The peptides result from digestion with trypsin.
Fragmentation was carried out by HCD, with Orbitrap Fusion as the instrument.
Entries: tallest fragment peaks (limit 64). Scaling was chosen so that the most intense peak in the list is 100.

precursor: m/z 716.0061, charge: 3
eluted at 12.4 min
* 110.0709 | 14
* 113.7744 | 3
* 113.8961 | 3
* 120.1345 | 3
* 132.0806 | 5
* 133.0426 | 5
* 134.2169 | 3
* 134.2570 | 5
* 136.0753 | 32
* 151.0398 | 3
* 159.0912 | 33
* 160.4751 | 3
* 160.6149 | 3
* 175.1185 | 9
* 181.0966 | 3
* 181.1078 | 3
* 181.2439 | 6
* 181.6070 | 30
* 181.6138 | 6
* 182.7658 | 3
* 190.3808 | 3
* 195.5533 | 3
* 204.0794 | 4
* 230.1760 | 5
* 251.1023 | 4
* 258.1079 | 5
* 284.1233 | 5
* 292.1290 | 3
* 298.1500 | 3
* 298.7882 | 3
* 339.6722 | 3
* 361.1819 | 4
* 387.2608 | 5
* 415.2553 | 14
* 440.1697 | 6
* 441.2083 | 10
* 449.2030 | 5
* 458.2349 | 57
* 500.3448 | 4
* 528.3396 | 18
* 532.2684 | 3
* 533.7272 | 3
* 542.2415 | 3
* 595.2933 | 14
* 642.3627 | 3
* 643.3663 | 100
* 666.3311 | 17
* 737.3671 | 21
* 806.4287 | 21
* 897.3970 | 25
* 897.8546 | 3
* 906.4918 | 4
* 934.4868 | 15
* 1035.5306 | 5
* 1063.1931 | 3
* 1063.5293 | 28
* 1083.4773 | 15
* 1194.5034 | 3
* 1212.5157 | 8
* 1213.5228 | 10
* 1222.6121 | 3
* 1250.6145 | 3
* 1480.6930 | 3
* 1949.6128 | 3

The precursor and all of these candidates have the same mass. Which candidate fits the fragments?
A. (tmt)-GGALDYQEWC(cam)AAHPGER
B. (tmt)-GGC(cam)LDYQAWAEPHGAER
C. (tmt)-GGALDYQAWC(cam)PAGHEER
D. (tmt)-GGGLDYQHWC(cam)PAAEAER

A ((tmt)-GGALDYQEWC(cam)AAHPGER). In terms of matched b and y ions, the counts are 19 for A, 3 for B, 7 for C and 1 for D.

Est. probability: 0.99
Identified fragments:
imm(H)	110.0709
imm(C(cam))	133.0426
imm(Y)	136.0753
imm(W)	159.0912
y1	175.1185
y3(2+)	181.0966
internal-QE	258.1079
internal-PGE	284.1233
internal-YQ	292.1290
y5(2+)	298.1500
y3	361.1819
a3	387.2608
b3	415.2553
internal-C(cam)AAH	440.1697
y4-17	441.2083
y8(2+)	449.2030
y4	458.2349
b4	528.3396
y9-17(2+)	533.7272
y9(2+)	542.2415
y5	595.2933
b5	643.3663
y6	666.3311
y7	737.3671
b6	806.4287
y8	897.3970
a7	906.4918
b7	934.4868
a8	1035.5306
b8	1063.5293
y9	1083.4773
y10-18	1194.5034
y10	1212.5157
y10 M+1	1213.5228